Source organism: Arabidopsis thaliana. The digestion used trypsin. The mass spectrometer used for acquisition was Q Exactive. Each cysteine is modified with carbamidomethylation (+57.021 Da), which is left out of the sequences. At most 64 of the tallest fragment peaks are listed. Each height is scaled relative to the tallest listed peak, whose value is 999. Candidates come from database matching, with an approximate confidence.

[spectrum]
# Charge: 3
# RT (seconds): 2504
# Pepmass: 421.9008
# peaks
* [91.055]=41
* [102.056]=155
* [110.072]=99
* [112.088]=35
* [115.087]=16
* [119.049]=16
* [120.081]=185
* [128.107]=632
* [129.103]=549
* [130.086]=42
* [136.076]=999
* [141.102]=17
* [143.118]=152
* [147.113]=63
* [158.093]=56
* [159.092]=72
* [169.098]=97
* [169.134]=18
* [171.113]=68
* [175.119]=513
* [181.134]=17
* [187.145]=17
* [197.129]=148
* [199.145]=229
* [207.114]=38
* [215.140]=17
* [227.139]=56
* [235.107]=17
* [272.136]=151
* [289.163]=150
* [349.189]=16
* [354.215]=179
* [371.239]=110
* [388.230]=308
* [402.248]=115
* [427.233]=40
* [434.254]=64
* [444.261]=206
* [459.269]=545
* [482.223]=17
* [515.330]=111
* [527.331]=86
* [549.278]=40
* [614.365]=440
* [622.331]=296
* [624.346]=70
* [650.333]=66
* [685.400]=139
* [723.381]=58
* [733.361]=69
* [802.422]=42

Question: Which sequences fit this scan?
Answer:
- KFPAPTYAVNR (confident, 99%)

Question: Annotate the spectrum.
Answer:
- imm. R-NH3, 112.088
- imm. F, 120.081
- imm. Y, 136.076
- internal-PA-CO, 141.102
- internal-AV-CO, 143.118
- y1-NH3, 158.093
- internal-PA, 169.098
- internal-AV, 171.113
- y1, 175.119
- internal-YA-CO, 207.114
- internal-YA, 235.107
- y2-NH3, 272.136
- y2, 289.163
- y3, 388.230
- b4-NH3, 427.233
- b4, 444.261
- y4, 459.269
- y5, 622.331
- b6-H2O, 624.346
- y6, 723.381
- y7-H2O, 802.422

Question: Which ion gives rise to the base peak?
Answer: The ion imm. Y accounts for m/z 136.076: the immonium ion of tyrosine.

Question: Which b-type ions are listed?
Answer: b4.

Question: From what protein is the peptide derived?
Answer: Inorganic phosphate transporter 1-1 (PHT1-1, Q8VYM2), residues 193 to 203 (other genes whose proteins hold it: 6).